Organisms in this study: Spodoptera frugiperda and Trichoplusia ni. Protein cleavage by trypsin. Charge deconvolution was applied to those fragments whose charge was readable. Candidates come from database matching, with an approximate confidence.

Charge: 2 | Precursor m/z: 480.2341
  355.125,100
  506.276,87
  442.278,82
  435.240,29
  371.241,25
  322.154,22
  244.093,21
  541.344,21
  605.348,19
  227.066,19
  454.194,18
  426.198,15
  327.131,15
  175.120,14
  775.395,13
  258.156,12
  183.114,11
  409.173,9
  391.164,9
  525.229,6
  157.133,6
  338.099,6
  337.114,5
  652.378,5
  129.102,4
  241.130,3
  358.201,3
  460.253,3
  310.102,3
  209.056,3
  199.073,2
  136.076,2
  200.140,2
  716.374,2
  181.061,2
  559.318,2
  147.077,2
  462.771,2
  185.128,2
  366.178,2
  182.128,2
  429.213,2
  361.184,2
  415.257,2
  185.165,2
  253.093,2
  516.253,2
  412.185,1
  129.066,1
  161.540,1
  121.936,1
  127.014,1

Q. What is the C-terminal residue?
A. R, that is, arginine.

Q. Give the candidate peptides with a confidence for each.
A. [Gln->pyro-Glu]-QDQVAIM[Oxidation]R (prob. 0.99)

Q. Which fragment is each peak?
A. 175.120: y1 | 322.154: y2 | 435.240: y3 | 506.276: y4 | 605.348: y5 | 227.066: b2 | 355.125: b3 | 454.194: b4 | 525.229: b5 | 258.156: y2-64 | 371.241: y3-64 | 442.278: y4-64 | 541.344: y5-64 | 716.374: y6-17 | 209.056: b2-18 | 337.114: b3-18 | 338.099: b3-17 | 199.073: a2 | 327.131: a3 | 426.198: a4 | 157.133: int(AI-28) | 185.128: int(AI) | 244.093: int(DQ)